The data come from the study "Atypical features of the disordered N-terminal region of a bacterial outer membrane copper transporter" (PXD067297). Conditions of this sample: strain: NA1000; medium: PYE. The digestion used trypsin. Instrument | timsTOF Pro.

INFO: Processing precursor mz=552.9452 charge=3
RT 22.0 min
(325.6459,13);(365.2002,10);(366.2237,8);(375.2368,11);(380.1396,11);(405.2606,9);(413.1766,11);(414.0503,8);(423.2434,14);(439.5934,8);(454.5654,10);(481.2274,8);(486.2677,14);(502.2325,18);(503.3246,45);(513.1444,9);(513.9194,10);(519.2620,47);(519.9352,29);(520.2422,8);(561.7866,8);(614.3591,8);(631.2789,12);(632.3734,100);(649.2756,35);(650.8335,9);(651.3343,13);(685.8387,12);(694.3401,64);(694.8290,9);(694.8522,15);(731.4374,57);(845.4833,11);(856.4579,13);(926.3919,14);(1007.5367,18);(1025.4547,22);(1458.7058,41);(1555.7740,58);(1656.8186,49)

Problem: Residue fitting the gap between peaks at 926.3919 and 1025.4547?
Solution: The match is valine (V): gap 99.0628, residue mass 99.0684.

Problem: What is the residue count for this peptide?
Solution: Number of residues: 14.

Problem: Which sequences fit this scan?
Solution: TPASYEYNVEVTRK, almost certain, 99%

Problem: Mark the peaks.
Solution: 366.22: y6²⁺ | 423.24: y7²⁺ | 486.27: EVTR internal | 502.23: b5-H2O | 503.32: y4 | 519.26: y13³⁺ | 520.24: b5 | 614.36: y5-H2O | 631.28: b6-H2O | 632.37: y5 | 649.28: b6 | 650.83: y10²⁺ | 651.33: y10²⁺+i | 685.84: y11-NH3²⁺ | 694.34: y11²⁺ | 731.44: y6 | 845.48: y7 | 926.39: b8 | 1025.45: b9 | 1458.71: y12 | 1555.77: y13 | 1656.82: precursor